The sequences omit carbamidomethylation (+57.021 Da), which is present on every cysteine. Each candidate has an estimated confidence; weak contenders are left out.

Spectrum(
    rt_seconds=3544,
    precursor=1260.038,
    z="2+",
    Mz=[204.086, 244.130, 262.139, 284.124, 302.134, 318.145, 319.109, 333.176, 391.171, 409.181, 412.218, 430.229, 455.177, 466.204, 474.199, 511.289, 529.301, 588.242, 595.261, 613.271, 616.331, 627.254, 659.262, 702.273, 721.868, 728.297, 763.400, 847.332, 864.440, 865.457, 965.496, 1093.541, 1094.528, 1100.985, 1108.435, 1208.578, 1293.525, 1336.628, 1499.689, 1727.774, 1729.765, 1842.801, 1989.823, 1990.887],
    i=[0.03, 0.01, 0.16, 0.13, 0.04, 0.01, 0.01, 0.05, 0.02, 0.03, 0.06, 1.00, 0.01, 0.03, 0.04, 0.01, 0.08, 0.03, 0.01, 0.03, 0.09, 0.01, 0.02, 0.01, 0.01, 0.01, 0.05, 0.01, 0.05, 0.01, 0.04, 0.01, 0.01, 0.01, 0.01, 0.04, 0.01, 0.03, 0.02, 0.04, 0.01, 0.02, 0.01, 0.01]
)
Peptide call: GM(ox)GGPGGFDGGNYQDQTTFSVPADK (very strong, 99%)
Modified residues: oxidation on M2
Elemental formula: C107H155N29O40S
Bonds covered: 15 of 24
Protein: K Homology domain-containing protein (DPMN_150610, A0A9D4FE32)
Position in protein: 400-424
Taxon: Dreissena polymorpha
Order not fixed by the main ion series: G1-G4, P5-F8, G10-N12, D24-K25
Labelled peaks: {"262.139": "y2", "333.176": "y3", "430.229": "y4", "529.301": "y5", "616.331": "y6", "763.400": "y7", "864.440": "y8", "965.496": "y9", "1093.541": "y10", "1208.578": "y11", "1336.628": "y12", "1499.689": "y13", "1727.774": "y16", "1842.801": "y17", "1100.985": "y21^2+", "319.109": "b4", "244.130": "y2-18", "412.218": "y4-18", "511.289": "y5-18", "409.181": "b6-64", "455.177": "b6-18", "466.204": "b7-64", "613.271": "b8-64", "659.262": "b8-18", "728.297": "b9-64", "284.124": "int(PAD)", "474.199": "int(PGGFD)"}

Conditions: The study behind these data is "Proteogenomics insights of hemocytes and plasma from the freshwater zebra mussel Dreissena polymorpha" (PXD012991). The specimen is from Dreissena polymorpha. Digest: trypsin. Source instrument: Q Exactive.